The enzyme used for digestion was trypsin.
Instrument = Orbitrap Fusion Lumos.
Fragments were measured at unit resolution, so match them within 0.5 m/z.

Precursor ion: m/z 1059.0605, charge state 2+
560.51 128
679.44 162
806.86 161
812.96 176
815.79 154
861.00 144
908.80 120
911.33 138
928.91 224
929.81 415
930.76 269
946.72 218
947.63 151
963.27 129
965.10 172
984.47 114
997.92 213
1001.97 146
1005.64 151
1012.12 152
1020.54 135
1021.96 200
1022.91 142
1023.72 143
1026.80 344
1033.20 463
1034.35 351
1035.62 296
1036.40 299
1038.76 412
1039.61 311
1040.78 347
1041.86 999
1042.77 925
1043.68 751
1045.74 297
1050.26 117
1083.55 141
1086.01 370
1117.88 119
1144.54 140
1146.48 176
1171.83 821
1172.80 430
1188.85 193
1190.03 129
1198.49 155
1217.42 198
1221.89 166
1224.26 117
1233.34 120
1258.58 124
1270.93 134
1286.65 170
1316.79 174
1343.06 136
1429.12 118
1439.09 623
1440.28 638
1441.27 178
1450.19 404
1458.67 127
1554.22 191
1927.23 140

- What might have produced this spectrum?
  TSIFDDPAVEIQELTAVIR (very strong, 99%)

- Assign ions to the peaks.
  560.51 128 ?
679.44 162 b6+
806.86 161 ?
812.96 176 ?
815.79 154 ?
861.00 144 ?
908.80 120 y16++
911.33 138 ?
928.91 224 ?
929.81 415 y8+
930.76 269 y8+ M+1
946.72 218 b9+
947.63 151 b9+ M+1
963.27 129 ?
965.10 172 ?
984.47 114 ?
997.92 213 ?
1001.97 146 ?
1005.64 151 ?
1012.12 152 ?
1020.54 135 ?
1021.96 200 ?
1022.91 142 ?
1023.72 143 ?
1026.80 344 ?
1033.20 463 ?
1034.35 351 ?
1035.62 296 ?
1036.40 299 ?
1038.76 412 ?
1039.61 311 ?
1040.78 347 ?
1041.86 999 ?
1042.77 925 ?
1043.68 751 ?
1045.74 297 ?
1050.26 117 p-H2O++
1083.55 141 ?
1086.01 370 ?
1117.88 119 ?
1144.54 140 ?
1146.48 176 ?
1171.83 821 y10+
1172.80 430 y10+ M+1
1188.85 193 b11+
1190.03 129 b11+ M+1
1198.49 155 ?
1217.42 198 ?
1221.89 166 ?
1224.26 117 ?
1233.34 120 ?
1258.58 124 ?
1270.93 134 y11+
1286.65 170 ?
1316.79 174 b12+
1343.06 136 ?
1429.12 118 ?
1439.09 623 y13+
1440.28 638 y13+ M+1
1441.27 178 ?
1450.19 404 ?
1458.67 127 ?
1554.22 191 y14+
1927.23 140 ?

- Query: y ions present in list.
  y8, y10, y11, y13, y14 and y16.